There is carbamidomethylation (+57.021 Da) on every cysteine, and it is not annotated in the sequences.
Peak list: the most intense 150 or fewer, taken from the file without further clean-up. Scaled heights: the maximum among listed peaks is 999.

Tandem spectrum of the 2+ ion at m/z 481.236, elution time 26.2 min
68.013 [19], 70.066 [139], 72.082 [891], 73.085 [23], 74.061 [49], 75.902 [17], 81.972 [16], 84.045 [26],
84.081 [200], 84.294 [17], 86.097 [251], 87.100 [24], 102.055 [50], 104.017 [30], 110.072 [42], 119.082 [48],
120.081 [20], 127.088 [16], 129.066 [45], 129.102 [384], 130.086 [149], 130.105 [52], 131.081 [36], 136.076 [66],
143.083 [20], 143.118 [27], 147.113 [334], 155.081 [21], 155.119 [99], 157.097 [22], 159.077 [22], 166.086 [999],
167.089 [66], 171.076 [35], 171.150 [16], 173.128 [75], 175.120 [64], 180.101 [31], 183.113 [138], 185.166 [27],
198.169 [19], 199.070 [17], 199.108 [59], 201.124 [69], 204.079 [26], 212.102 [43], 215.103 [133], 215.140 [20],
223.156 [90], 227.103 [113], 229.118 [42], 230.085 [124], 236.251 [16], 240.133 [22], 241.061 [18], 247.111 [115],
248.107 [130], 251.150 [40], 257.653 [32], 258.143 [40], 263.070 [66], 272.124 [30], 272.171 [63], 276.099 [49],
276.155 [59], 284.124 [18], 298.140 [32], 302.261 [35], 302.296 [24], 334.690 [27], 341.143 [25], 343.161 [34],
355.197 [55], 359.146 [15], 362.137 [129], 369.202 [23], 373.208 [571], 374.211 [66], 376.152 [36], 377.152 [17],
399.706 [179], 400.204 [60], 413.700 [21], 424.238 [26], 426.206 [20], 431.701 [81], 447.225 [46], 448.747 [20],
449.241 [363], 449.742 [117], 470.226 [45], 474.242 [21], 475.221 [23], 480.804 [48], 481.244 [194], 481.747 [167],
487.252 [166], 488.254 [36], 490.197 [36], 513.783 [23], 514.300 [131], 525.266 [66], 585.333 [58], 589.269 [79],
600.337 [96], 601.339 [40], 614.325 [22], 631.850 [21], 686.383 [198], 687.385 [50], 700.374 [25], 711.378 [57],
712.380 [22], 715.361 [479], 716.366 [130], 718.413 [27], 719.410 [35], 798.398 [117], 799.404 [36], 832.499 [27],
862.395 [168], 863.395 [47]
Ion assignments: imm(P) at 70.07, imm(V) at 72.08, imm(V) M+1 at 73.09, imm(E-H2O) at 84.05, imm(K-NH3) at 84.08, imm(L/I) at 86.10, imm(L/I) M+1 at 87.10, imm(E) at 102.06, y1-H2O at 129.10, y1-NH3 at 130.09, y1-H2O M+1 at 130.11, y1 at 147.11, b2-CH4SO at 183.11, int(PE-CO) at 199.11, int(DI-CO) at 201.12, int(NP) at 212.10, int(PE) at 227.10, int(DI) at 229.12, b2 at 247.11, y2-H2O at 258.14, int(M[+15.9949]D) at 263.07, y2 at 276.16, b3-CH4SO at 298.14, int(NPE) at 341.14, int(DIN) at 343.16, y3-H2O at 355.20, b3 at 362.14, y3 at 373.21, y3 M+1 at 374.21, int(M[+15.9949]DI) at 376.15, int(M[+15.9949]DI) M+1 at 377.15, y7-CH4SO++ at 399.71, y7-CH4SO++ M+1 at 400.20, y7++ at 431.70, a4 at 447.23, prec-CH4SO++ at 449.24, prec-CH4SO++ M+1 at 449.74, y4-NH3 at 470.23, b4 at 475.22, y4 at 487.25, y4 M+1 at 488.25, int(M[+15.9949]DIN) at 490.20, b5-CH4SO at 525.27, b5 at 589.27, y5 at 600.34, y5 M+1 at 601.34, y6 at 715.36, y6 M+1 at 716.37, y7-CH4SO at 798.40, y7-CH4SO M+1 at 799.40, y7 at 862.40, y7 M+1 at 863.40
Peptide call: VM[+15.9949]DINPEK, probability 99%
Elemental formula: C40H68N10O15S
Monoisotopic mass: 960.4586 Da
Cleavages seen: 7 of 7
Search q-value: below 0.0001
Protein match: fructose-bisphosphatase (FBP, D8LLS2)
Protein positions: 371-378
Taxon: Ectocarpus siliculosus
Neutral mass: 960.457 Da

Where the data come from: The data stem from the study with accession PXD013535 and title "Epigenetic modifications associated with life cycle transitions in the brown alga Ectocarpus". Derived from Ectocarpus siliculosus. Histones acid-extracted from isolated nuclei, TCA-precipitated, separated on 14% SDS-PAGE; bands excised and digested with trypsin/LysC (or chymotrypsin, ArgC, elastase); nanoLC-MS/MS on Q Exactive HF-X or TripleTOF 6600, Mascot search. Digestion enzyme: trypsin. The instrument in this experiment was Q Exactive HF-X; ions were fragmented by HCD.